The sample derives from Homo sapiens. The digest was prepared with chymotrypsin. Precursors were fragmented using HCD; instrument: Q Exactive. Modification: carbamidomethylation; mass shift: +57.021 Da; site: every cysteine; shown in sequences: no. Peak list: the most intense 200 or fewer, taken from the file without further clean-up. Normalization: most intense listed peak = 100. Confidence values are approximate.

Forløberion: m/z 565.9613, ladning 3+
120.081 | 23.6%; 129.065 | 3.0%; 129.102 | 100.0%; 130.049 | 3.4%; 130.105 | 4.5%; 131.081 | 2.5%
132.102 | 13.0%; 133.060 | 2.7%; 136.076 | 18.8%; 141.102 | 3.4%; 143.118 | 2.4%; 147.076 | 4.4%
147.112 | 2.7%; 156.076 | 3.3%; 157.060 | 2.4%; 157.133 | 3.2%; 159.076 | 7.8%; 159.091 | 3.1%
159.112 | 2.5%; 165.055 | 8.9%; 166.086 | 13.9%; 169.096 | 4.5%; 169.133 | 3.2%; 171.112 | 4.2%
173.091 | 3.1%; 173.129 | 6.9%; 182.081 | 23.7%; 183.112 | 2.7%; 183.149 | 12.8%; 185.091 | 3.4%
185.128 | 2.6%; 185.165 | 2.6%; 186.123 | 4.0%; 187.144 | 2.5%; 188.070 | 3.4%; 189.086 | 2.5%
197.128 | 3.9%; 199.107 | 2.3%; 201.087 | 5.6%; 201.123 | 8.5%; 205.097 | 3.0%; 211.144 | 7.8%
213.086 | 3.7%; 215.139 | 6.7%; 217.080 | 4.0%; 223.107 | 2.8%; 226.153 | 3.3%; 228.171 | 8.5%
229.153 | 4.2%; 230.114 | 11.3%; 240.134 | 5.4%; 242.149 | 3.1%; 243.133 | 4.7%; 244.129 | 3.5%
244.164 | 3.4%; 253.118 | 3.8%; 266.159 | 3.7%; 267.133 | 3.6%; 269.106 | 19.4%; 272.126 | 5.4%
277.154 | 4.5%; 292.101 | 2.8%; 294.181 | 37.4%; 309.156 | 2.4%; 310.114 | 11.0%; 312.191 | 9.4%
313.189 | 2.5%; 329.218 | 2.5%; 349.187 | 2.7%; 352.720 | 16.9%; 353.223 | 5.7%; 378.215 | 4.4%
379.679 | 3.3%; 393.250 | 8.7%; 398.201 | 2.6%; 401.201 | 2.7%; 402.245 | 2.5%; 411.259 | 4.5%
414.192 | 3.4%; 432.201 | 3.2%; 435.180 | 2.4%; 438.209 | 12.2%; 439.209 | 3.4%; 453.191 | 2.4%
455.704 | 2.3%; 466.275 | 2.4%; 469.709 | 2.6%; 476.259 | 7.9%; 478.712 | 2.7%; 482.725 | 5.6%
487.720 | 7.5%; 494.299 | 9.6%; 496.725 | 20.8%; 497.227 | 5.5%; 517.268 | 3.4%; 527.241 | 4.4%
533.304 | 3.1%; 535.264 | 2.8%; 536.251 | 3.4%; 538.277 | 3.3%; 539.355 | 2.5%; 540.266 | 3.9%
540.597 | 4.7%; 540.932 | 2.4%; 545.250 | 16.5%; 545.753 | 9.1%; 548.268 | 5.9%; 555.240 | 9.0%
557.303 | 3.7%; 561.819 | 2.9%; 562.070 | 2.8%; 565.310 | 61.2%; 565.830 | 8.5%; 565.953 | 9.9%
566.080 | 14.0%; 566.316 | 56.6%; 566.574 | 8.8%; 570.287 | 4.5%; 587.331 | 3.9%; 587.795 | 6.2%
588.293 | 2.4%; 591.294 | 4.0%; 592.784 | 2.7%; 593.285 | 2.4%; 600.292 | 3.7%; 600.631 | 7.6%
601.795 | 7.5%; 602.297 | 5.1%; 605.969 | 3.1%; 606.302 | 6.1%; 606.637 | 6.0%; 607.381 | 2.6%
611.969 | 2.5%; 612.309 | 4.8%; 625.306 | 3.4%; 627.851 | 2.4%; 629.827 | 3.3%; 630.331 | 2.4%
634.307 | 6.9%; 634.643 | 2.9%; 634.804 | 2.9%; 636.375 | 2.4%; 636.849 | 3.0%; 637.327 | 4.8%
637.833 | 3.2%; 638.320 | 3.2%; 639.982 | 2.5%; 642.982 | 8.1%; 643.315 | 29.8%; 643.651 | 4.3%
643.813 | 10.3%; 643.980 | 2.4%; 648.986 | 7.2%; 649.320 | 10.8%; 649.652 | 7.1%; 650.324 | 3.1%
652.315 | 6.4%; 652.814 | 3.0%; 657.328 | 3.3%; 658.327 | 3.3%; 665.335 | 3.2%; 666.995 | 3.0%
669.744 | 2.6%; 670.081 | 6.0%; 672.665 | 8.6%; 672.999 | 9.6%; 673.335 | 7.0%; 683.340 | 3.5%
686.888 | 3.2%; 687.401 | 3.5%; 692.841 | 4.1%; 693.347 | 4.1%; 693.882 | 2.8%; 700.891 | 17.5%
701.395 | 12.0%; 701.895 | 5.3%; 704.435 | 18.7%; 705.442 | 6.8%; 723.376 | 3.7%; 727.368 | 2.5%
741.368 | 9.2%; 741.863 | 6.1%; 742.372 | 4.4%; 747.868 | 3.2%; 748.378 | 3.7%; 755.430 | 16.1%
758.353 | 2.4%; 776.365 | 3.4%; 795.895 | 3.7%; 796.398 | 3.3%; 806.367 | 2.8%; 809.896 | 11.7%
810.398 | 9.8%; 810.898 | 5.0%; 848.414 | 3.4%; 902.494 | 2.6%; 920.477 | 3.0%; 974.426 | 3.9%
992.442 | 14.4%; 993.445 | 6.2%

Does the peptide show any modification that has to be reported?
Yes, the peptide bears deamidation on N1.

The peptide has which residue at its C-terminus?
Phenylalanine (F).

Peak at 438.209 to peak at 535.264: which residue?
The gap amounts to 97.055; the matching residue is proline (P) at residue mass 97.053.

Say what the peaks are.
166.086	y1
294.181	y2
393.250	y3
197.128	y3^2
494.299	y4
607.381	y5
704.435	y6
352.720	y6^2
693.882	y13^2
310.114	b3
438.209	b4
535.264	b5
776.365	b8
432.201	b9^2
992.442	b10
496.725	b10^2
545.250	b11^2
601.795	b12^2
652.315	b13^2
277.154	y2-NH3
687.401	y6-NH3
902.494	y8-H2O
292.101	b3-H2O
758.353	b8-H2O
379.679	b8-H2O^2
974.426	b10-H2O
487.720	b10-H2O^2
536.251	b11-H2O^2
592.784	b12-H2O^2
643.315	b13-H2O^2
692.841	b14-H2O^2
748.378	a8
312.191	int PIT
329.218	int TVK
411.259	int PITV
539.355	int PITVK
555.240	int PPGSSE
120.081	imm. F
353.223	y6^2 isotope
439.209	b4 isotope
497.227	b10^2 isotope
545.753	b11^2 isotope
593.285	b12-H2O^2 isotope
602.297	b12^2 isotope
643.813	b13-H2O^2 isotope
652.814	b13^2 isotope
693.347	b14-H2O^2 isotope
705.442	y6 isotope
993.445	b10 isotope

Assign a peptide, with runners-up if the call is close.
N[+0.9840]GHKPPGSSEPITVKF (98%)

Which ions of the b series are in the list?
b3, b4, b5, b8, b9, b10, b11, b12 and b13.